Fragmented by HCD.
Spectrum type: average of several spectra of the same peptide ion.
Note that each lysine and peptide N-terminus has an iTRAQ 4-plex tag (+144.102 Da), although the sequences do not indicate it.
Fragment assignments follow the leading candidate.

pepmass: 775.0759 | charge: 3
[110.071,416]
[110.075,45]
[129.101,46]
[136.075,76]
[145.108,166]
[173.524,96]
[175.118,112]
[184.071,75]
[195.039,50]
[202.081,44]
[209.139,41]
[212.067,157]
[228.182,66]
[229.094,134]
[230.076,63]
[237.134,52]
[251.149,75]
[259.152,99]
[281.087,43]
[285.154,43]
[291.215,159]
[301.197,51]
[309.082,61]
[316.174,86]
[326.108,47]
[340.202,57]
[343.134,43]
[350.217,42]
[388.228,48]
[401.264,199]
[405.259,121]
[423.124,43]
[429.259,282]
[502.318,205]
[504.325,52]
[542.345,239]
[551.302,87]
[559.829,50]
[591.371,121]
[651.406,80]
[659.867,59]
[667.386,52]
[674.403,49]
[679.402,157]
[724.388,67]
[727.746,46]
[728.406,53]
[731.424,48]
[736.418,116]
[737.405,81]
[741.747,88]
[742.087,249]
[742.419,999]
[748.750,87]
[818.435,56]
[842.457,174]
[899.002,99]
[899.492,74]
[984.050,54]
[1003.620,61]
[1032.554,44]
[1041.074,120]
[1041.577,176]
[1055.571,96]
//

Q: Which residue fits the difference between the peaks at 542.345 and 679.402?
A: With a residue mass of 137.059, histidine (H) matches the gap of 137.057.

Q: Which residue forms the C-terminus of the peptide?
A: R, that is, arginine.

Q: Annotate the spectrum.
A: 175.118 y1 +R, 591.371 y4 +GKS, 551.302 y7^2 +KGT[+79.9663], 259.152 b1 +N, 316.174 b2 +G, 429.259 b3 +I, 542.345 b4 +L, 679.402 b5 +H, 340.202 b5^2, 674.403 y5-H3PO4, 731.424 y6-H3PO4, 1003.620 y7-H3PO4, 502.318 y7-H3PO4^2, 559.829 y8-H3PO4^2, 659.867 y10-H3PO4^2, 724.388 y11-H3PO4^2, 842.457 y13-H3PO4^2, 899.002 y14-H3PO4^2, 984.050 y16-H3PO4^2, 401.264 a3, 651.406 a5, 742.419 precursor-H3PO4^3, 209.139 internal HV-CO, 237.134 internal HV, 251.149 internal LH, 350.217 internal LHV, 388.228 internal DK, 110.071 immonium H, 145.108 tag ion, 899.492 y14-H3PO4^2 13C

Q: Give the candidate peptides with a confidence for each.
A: NGILHVEAEDKGT[+79.9663]GKSR
P(correct): 85%
Other possibilities: NGILHVEAEDKGTGKS[+79.9663]R (15%)
The peaks do not settle the modification site.